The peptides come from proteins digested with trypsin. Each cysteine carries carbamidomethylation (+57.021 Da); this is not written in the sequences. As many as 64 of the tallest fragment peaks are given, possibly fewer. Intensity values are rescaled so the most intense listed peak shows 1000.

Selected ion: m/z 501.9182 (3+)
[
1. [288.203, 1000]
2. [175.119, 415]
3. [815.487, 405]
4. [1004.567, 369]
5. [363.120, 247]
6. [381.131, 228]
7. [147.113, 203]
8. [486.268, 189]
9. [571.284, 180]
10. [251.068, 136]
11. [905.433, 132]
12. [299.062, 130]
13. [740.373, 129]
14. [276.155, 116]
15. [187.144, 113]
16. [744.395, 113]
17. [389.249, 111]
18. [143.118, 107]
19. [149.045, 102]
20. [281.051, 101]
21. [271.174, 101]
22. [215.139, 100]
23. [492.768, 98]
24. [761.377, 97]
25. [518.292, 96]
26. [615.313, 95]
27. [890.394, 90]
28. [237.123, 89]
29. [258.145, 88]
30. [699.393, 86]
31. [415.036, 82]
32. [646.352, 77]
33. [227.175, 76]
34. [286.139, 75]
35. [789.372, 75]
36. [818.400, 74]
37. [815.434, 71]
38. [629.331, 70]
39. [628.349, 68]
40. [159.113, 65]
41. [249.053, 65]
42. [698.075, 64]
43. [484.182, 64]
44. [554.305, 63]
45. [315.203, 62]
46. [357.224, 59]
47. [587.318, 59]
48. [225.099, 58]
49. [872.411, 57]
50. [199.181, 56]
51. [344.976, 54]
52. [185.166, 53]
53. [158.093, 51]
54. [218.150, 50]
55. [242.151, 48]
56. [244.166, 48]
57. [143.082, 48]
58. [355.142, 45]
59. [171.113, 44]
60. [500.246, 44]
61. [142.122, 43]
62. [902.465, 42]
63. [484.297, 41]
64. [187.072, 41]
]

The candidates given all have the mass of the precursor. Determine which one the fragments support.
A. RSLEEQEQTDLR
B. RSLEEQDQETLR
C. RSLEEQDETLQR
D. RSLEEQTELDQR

B - RSLEEQDQETLR.

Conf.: confident
Peak labels:
- 175.12: y1 +R
- 288.20: y2 +L
- 389.25: y3 +T
- 518.29: y4 +E
- 646.35: y5 +Q
- 761.38: y6 +D
- 357.22: b3 +RSL
- 486.27: b4 +E
- 615.31: b5 +E
- 158.09: y1-NH3
- 271.17: y2-NH3
- 629.33: y5-NH3
- 872.41: y7-NH3
- 587.32: a5